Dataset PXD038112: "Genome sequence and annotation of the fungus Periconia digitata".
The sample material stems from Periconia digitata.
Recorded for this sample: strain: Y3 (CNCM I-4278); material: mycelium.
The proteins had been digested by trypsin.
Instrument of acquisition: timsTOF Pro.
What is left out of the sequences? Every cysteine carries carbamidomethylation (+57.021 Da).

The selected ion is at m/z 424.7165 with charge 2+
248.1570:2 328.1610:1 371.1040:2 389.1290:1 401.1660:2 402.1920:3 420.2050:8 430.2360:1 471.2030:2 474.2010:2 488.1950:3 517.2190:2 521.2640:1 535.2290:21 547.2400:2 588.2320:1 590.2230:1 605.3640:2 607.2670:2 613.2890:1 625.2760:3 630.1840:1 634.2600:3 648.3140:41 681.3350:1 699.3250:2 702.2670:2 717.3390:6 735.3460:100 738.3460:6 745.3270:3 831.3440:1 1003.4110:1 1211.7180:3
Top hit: ISIDGDTK
P(correct): 0.99
Mods: none | Molecular formula: C35H61N9O15 | Matched intensity: 79% | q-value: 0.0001
Peak assignments: 248.1570 is y2, 389.1290 is int DGDT, 401.1660 is int IDGD, 402.1920 is y4-H2O, 420.2050 is y4, 517.2190 is y5-H2O, 535.2290 is y5, 648.3140 is y6, 717.3390 is y7-H2O, 735.3460 is y7